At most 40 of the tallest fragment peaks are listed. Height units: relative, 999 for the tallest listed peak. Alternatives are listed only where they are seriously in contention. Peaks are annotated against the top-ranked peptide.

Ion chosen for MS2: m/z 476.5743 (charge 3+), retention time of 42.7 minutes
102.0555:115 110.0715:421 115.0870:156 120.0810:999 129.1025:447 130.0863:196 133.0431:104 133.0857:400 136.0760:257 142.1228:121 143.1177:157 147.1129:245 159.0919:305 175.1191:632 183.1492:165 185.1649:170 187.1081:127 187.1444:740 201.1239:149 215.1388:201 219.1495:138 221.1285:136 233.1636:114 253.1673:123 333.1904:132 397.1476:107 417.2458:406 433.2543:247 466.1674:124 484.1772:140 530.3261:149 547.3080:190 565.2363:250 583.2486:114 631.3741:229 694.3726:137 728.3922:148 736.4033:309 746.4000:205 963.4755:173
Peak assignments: y(1) at 175.12 | y(3) at 417.25 | y(4) at 530.33 | y(5) at 631.37 | y(6) at 746.40 | b(4) at 397.15 | b(5) at 484.18 | b(6) at 583.25 | y(6)-H2O at 728.39 | b(5)-H2O at 466.17 | b(6)-H2O at 565.24 | E immonium at 102.06 | H immonium at 110.07
Candidates, best first:
#1 SGHDSVVDTLLER (99%)
Mods: none
Chemical formula: C59H98N18O23
Precursor mass error: -2.9 ppm
Intensity explained: 31%
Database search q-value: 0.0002
Protein: ZU5 domain-containing protein (RRG08_025644, A0AAE0YF97)

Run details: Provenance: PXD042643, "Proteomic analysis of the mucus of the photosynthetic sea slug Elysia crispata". Origin (species): Elysia crispata. Sample conditions: material: mucus; time: adult. The sample was digested using trypsin. Which instrument and fragmentation? Q Exactive and HCD.